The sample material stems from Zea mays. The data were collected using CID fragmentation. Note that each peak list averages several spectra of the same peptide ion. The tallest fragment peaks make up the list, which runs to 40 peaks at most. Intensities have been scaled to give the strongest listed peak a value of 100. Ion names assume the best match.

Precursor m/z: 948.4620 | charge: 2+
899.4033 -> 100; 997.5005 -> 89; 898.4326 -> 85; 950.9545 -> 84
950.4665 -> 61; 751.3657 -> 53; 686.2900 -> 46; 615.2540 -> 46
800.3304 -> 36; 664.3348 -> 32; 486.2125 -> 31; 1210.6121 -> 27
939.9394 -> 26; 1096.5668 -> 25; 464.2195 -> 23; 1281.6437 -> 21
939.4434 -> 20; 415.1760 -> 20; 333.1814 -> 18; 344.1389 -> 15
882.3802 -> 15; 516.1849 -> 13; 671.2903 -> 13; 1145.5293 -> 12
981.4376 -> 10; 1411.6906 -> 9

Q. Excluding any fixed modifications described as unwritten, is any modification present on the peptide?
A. No reportable modification.

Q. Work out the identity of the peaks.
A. {"333.1814": "y3", "464.2195": "y4", "664.3348": "y6", "751.3657": "y7", "898.4326": "y8", "997.5005": "y9", "1096.5668": "y10", "1210.6121": "y11", "1281.6437": "y12", "344.1389": "b3", "415.1760": "b4", "486.2125": "b5", "615.2540": "b6", "686.2900": "b7", "800.3304": "b8", "899.4033": "b9", "1145.5293": "b11", "981.4376": "b10-NH3", "939.4434": "parent-H2O++", "939.9394": "parent-NH3++"}

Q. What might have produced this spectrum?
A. VEDAAEANVVFSSLMGTR
Confidence: confident, 99%

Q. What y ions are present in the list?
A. y3, y4, y6, y7, y8, y9, y10, y11 and y12.

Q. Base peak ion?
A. mz=899.4033; ion=b9; description=the first 9 residues (VEDAAEANV), charge 1+

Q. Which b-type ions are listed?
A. b3, b4, b5, b6, b7, b8, b9 and b11.